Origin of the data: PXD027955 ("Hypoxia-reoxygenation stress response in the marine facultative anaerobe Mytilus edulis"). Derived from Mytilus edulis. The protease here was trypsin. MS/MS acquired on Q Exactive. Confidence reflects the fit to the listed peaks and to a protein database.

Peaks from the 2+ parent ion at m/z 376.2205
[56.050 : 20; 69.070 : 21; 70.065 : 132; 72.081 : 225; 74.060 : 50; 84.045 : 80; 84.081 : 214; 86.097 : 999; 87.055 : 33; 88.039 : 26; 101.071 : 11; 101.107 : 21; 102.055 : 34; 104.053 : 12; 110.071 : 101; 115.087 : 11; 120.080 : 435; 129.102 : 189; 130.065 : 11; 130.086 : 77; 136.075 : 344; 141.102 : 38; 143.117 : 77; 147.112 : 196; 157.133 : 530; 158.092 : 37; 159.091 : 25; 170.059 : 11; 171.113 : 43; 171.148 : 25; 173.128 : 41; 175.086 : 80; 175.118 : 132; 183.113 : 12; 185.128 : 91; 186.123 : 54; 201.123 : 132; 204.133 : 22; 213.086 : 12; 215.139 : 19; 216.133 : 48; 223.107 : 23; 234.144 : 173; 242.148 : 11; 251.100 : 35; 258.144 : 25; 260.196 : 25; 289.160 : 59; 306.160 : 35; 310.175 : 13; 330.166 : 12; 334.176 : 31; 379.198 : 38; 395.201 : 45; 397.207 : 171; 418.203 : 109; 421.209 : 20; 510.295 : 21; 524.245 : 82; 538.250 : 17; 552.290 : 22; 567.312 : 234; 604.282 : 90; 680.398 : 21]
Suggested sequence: ALGIYSK
Posterior probability: 99%
Elemental formula: C35H58N8O10; Theoretical neutral mass: 750.4276 Da; Matched intensity: 60%; Cleavages seen: 6 of 6; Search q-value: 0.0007; Taxon: Mytilus edulis; Observed mass: 750.426 Da; Residues the ladder does not order: none
Fragment matches: 147.11 (y1), 234.14 (y2), 397.21 (y3), 510.30 (y4), 567.31 (y5), 680.40 (y6), 185.13 (b2), 242.15 (b3), 129.10 (y1-H2O), 130.09 (y1-NH3), 216.13 (y2-H2O), 379.20 (y3-H2O), 157.13 (a2), 143.12 (internal LG-CO), 171.11 (internal LG), 223.11 (internal YS-CO), 251.10 (internal YS), 334.18 (internal GIY), 421.21 (internal GIYS), 84.08 (imm K-NH3), 86.10 (imm L/I), 101.11 (imm K), 136.08 (imm Y)